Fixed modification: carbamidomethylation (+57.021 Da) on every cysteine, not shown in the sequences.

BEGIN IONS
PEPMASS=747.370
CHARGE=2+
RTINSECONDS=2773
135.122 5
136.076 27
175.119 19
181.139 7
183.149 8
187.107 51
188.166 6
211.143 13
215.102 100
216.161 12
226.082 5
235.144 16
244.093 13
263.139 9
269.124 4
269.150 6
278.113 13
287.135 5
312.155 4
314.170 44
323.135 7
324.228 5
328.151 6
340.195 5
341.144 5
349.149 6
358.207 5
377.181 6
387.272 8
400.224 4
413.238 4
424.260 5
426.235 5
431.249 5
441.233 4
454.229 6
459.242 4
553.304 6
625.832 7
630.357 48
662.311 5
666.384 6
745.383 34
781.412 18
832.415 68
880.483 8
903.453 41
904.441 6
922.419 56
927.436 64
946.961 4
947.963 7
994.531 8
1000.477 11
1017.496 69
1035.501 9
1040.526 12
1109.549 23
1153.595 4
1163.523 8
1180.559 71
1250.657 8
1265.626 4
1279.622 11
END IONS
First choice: DVVYNASN(+0.98)NELVR
Probability: 0.90
Cleavages seen: 9 of 12; From protein: Small ribosomal subunit protein eS8 (RPS8, P62241); Position in protein: 80-92; Order taken from the database: D1-V2, N9-E10, L11-V12
Matched peaks: 136.076 imm(Y) | 175.119 y1 | 187.107 a2 | 215.102 b2 | 226.082 int(NE-H2O) | 235.144 int(VY-CO) | 244.093 int(NE) | 263.139 int(VY) | 278.113 int(YN) | 314.170 b3 | 349.149 int(YNA) | 377.181 int(VYN) | 387.272 y3 | 630.357 y5 | 662.311 b6 | 745.383 y6 | 832.415 y7 | 903.453 y8 | 1000.477 y9-NH3 | 1017.496 y9 | 1163.523 y10-NH3 | 1180.559 y10 | 1279.622 y11

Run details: Sample species: Homo sapiens. Precursors were fragmented using HCD.